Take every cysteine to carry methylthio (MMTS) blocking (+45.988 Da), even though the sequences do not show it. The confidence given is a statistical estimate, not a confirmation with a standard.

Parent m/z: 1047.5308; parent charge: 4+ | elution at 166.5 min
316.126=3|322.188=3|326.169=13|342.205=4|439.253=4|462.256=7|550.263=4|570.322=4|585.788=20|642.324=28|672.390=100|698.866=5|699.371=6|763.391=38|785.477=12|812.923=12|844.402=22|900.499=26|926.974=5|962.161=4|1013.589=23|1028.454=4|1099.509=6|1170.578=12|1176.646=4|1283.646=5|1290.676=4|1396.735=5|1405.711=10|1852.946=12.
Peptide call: IGHGGIHGDPSAALLEVLDPEQNNSFLDNYLDIPIDLSK
Estimated confidence: 90%
Share of listed intensity explained: 95%; Bond coverage: 16 of 38; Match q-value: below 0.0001; Protein match: Lon protease homolog, mitochondrial (PIM1, P36775); Species: Saccharomyces cerevisiae; Precursor neutral mass: 4186.094 Da; Residues the ladder does not order: I1-D9, P10-A12, L18-D19, P20-L27, P34-I35, D36-K39
Fragment ions: 462.256 (y4+), 672.390 (y6+), 785.477 (y7+), 900.499 (y8+), 1013.589 (y9+), 1176.646 (y10+), 1290.676 (y11+), 1405.711 (y12+), 844.402 (b9+), 1099.509 (b12+), 550.263 (b12++), 1170.578 (b13+), 585.788 (b13++), 1283.646 (b14+), 642.324 (b14++), 1396.735 (b15+), 698.866 (b15++), 763.391 (b16++), 812.923 (b17++), 1852.946 (b19+), 926.974 (b19++), 316.126 (internal-NNS), 326.169 (internal-LDP), 439.253 (internal-LDIP), 699.371 (b15++ isotope)

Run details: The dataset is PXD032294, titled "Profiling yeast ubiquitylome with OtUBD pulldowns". The sample was prepared from Saccharomyces cerevisiae. Experimental condition: material: whole cell lysate, affinity pulldown eluate; medium: YPD; time: mid-exponential phase. The protein sample was treated with trypsin for digestion. Mass spectrometer: Q Exactive.